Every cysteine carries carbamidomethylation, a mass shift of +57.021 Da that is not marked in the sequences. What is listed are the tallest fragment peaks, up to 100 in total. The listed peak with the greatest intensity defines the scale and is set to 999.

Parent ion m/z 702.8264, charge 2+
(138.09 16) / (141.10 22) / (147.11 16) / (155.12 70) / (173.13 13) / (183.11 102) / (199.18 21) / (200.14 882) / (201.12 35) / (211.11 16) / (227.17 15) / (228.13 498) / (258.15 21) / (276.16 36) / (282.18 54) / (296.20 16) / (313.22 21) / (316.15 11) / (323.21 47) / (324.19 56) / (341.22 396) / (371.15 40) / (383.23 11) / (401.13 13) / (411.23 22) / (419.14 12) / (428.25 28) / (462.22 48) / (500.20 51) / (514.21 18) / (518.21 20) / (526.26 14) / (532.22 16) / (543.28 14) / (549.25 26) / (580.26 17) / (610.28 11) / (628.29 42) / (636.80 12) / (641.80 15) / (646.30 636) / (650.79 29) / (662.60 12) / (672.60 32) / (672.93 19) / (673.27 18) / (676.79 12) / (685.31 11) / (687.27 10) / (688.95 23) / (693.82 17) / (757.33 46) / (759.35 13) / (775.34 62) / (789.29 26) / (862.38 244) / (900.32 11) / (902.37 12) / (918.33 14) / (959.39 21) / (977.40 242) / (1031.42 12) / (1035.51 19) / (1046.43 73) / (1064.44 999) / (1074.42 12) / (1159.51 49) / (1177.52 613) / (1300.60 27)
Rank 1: NLLSDSEPSGEEK
Match probability: 99%
Modified residues: none; Molecular formula: C57H93N15O26; Monoisotopic mass: 1403.6416 Da; Mass error: -2.4 ppm; Protein: Protein FAM170A (FAM170A, A1A519); Residues: 180-192; Protein's organism: Homo sapiens; Precursor neutral mass: 1403.638 Da; Residues whose order the peaks leave open: N1-L2, G10-E11
Assignments: 147.11 (y1); 173.13 (internal LS-CO); 183.11 (internal LS-H2O); 199.18 (internal LL-CO); 200.14 (a2); 201.12 (internal LS); 211.11 (b2-NH3); 227.17 (internal LL); 228.13 (b2); 258.15 (y2-H2O); 276.16 (y2); 313.22 (a3); 316.15 (internal LSD); 323.21 (b3-H2O); 324.19 (b3-NH3); 341.22 (b3); 371.15 (internal EPSG); 411.23 (b4-NH3); 419.14 (internal SDSE); 428.25 (b4); 462.22 (y4); 500.20 (internal PSGEE); 526.26 (b5-NH3); 532.22 (y5-NH3); 543.28 (b5); 549.25 (y5); 580.26 (y11-H2O++); 628.29 (y6-H2O); 636.80 (y12-H2O++); 646.30 (y6); 693.82 (prec-H2O++); 757.33 (y7-H2O); 759.35 (b7); 775.34 (y7); 862.38 (y8); 959.39 (y9-H2O); 977.40 (y9); 1046.43 (y10-H2O); 1064.44 (y10); 1159.51 (y11-H2O); 1177.52 (y11)

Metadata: Species: Homo sapiens. The peptides result from digestion with trypsin. Fragmentation | HCD.